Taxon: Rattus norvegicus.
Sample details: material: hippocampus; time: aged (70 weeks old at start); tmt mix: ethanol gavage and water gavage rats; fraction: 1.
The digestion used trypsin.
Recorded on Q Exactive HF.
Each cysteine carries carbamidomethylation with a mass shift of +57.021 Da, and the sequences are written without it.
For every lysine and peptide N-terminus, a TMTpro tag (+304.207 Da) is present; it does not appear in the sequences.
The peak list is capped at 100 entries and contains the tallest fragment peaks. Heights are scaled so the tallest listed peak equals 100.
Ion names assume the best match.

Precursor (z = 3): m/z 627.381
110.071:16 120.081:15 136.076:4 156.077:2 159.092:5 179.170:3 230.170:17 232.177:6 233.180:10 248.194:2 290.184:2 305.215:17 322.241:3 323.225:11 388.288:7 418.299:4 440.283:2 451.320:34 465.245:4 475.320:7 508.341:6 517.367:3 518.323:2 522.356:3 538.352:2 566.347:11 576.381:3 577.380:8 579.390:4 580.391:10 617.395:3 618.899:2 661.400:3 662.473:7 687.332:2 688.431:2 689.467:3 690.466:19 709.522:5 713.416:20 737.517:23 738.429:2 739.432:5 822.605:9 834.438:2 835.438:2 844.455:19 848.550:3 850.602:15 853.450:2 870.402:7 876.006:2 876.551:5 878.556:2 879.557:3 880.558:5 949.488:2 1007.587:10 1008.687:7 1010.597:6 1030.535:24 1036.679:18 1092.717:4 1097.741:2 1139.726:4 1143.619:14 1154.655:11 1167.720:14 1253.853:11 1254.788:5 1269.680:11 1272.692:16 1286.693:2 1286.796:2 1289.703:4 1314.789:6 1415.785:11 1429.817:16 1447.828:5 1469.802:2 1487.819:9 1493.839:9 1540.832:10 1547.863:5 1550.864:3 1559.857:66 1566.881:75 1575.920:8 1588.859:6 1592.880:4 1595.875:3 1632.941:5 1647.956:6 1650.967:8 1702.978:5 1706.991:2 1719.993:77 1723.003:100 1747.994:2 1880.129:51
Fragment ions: 451.320 = y1 | 566.347 = y2 | 713.416 = y3 | 844.455 = y4 | 1030.535 = y5 | 1143.619 = y6 | 737.517 = b1 | 850.602 = b2 | 1036.679 = b3 | 1167.720 = b4 | 1314.789 = b5 | 1429.817 = b6 | 709.522 = a1 | 822.605 = a2 | 1008.687 = a3 | 1139.726 = a4 | 1286.796 = a5 | 1880.129 = parent | 120.081 = Imm-F | 159.092 = Imm-W | 305.215 = whole tag
Best candidate: KIWMFDK
Posterior probability: 99%
PTMs: only the fixed ones; Calculated mass: 1879.1211 Da; Bond coverage: 6 of 6; Protein: Malic enzyme (Me2, A0A0G2K502); Residues: 354-360; Taxon: Rattus norvegicus; Observed mass: 1879.121 Da; Order not shown by the fragments: none